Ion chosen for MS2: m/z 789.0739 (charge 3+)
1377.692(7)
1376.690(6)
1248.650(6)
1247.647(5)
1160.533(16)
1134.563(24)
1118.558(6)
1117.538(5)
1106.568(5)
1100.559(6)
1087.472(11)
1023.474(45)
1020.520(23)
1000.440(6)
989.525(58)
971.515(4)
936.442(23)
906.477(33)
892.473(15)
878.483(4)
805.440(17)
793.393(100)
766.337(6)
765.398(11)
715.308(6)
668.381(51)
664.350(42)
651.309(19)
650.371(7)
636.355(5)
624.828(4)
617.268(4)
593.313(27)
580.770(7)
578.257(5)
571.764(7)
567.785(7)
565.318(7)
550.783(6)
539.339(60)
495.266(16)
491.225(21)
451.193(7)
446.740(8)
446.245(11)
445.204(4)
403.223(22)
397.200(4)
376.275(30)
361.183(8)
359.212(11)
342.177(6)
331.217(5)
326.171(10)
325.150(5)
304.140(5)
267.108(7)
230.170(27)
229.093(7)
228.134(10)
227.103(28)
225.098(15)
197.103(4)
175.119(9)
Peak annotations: y1 (376.275) | y2 (539.339) | y3 (668.381) | y4 (805.440) | y4++ (403.223) | y5 (892.473) | y5++ (446.740) | y6 (989.525) | y6++ (495.266) | y7 (1118.558) | b1 (359.212) | b2 (446.245) | b3 (593.313) | b4 (664.350) | b5 (793.393) | b6 (906.477) | b7 (1020.520) | b8 (1134.563) | b9 (1247.647) | b10 (1376.690) | y3-H2O (650.371) | y6-H2O (971.515) | y7-H2O (1100.559) | y7-H2O++ (550.783) | b8-NH3 (1117.538) | a1 (331.217) | a3 (565.318) | a4 (636.355) | a5 (765.398) | a6 (878.483) | a8 (1106.568) | SH-CO internal (197.103) | SH internal (225.098) | EP internal (227.103) | LN internal (228.134) | NN internal (229.093) | HE internal (267.108) | LNN internal (342.177) | EPSH internal (451.193) | whole tag (230.170) | b9 isotope (1248.650) | b10 isotope (1377.692)
Best match: (tmt)-ESFAELNNLEPSHEYK(tmt) (99%)
Modified residues: a TMT 6/10/11-plex tag on the N-terminus and a TMT 6/10/11-plex tag on K16 | Calculated monoisotopic mass: 2364.2003 Da | Precursor mass error: -0.2 ppm | Share of listed intensity explained: 76% | Backbone bonds with an ion: 15 of 15 | Protein: Bent, isoform F (bt, D1YSG0) | Species: Drosophila melanogaster | Measured neutral mass: 2364.200 Da | Order not shown by the fragments: none

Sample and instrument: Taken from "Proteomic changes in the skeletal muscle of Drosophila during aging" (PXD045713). Sample species: Drosophila melanogaster. Recorded for this sample: run type: fraction series; strain: w1118; material: thorax (skeletal muscle), male; mixed conditions: age 1 week and 8 weeks; fraction: 7. Enzyme: trypsin. Mass spectrometer Orbitrap Fusion, fragmentation HCD.